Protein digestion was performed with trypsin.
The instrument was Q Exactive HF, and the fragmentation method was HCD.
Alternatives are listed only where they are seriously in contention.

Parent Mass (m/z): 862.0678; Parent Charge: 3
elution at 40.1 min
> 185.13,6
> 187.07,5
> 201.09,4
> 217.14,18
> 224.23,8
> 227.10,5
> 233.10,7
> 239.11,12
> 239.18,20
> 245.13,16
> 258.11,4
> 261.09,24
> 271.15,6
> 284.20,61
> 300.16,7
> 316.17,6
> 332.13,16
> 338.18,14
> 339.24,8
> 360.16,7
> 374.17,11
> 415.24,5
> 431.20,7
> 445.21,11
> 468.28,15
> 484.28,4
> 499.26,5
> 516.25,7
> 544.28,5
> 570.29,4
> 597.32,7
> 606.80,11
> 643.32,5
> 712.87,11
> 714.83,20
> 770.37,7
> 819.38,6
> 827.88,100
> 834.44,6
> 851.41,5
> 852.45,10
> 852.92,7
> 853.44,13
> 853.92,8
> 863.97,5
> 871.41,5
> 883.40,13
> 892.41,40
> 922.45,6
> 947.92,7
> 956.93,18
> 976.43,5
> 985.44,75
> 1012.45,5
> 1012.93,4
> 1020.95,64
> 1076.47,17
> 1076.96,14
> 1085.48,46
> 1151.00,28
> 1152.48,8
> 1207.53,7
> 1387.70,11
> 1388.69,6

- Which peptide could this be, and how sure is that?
  VALMEAGEEPESEAAMAAAEEHRR (confidence 99%)

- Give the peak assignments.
  y15++ at 827.88, y18++ at 985.44, y19++ at 1020.95, b3+ at 284.20, y20++ at 1085.48, y16++ at 892.41, y21++ at 1151.00, internal ME at 261.09, y13++ at 714.83, y17++ at 956.93, internal LM-CO at 217.14, y20-H2O++ at 1076.47, internal LM at 245.13, internal MEA at 332.13, y3+ at 468.28, y20-NH3++ at 1076.96, y16-H2O++ at 883.40, y11++ at 606.80, internal ALME at 445.21, internal LME at 374.17, y22++ at 1207.53, y4+ at 597.32, y17-H2O++ at 947.92, internal ME-CO at 233.10, internal AL at 185.13, internal ALM at 316.17, y8-NH3+ at 922.45, internal EP at 227.10, y7-NH3+ at 851.41, y18-H2O++ at 976.43, internal GE at 187.07, y19-NH3++ at 1012.45, b5+ at 544.28, b4+ at 415.24, internal EAG at 258.11, internal EA at 201.09

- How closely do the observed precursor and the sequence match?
  Error in ppm: +4.7 (calculated m/z 862.0637).

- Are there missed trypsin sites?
  1 left uncut: after R23.